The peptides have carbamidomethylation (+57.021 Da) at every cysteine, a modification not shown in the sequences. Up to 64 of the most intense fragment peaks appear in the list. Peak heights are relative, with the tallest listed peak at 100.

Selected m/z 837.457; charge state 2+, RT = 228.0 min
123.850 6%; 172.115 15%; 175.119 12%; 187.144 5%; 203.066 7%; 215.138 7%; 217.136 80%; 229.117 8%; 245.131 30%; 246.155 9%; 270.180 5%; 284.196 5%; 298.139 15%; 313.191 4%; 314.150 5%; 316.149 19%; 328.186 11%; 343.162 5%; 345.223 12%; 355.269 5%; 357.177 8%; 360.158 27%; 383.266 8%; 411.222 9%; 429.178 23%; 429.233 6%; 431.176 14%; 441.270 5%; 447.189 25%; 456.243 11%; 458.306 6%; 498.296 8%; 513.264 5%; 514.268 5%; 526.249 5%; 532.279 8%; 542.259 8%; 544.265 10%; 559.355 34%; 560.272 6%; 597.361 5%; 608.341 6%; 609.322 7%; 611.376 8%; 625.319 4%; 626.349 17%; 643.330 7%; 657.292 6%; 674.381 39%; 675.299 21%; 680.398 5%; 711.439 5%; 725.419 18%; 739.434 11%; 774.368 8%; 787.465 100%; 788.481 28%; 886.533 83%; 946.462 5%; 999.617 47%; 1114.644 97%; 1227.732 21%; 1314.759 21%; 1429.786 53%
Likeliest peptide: MIDSLDLVIDTIVAR
Confidence: very strong
Lower-ranked matches: none close
Mods: none
Elemental formula: C73H128N18O24S
Peak annotations: {"y1": 175.12, "int(TI-CO)": 187.14, "int(DS)": 203.07, "int(TI)": 215.14, "a2": 217.14, "int(ID)": 229.12, "b2": 245.13, "y2": 246.16, "int(IVA)": 284.20, "int(IDS-H2O)": 298.14, "int(IDS)": 316.15, "int(DLV)": 328.19, "y3": 345.22, "b3": 360.16, "b4-H2O": 429.18, "int(IDSL)": 429.23, "int(DSLD)": 431.18, "int(LDLV)": 441.27, "b4": 447.19, "y4": 458.31, "a5": 532.28, "b5-H2O": 542.26, "y5": 559.36, "b5": 560.27, "b6-H2O": 657.29, "y6": 674.38, "b6": 675.30, "y7": 787.47, "y8": 886.53, "y9": 999.62, "y10": 1114.64, "y11": 1227.73, "y12": 1314.76, "y13": 1429.79}

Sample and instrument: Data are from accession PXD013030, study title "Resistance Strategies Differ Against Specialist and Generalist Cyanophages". The study examines how naturally resistant marine Synechococcus cyanobacteria resist infection by specialist and generalist cyanophages, and whether resistance acts outside the cell (blocking entry) or inside it (arrest during infection). Proteomics was run on cyanobacterial cultures infected with cyanophages, plus an uninfected culture. Sample details: organism: Synechococcus; treatment: uninfected. Enzyme: trypsin. These are HCD spectra acquired on Q Exactive.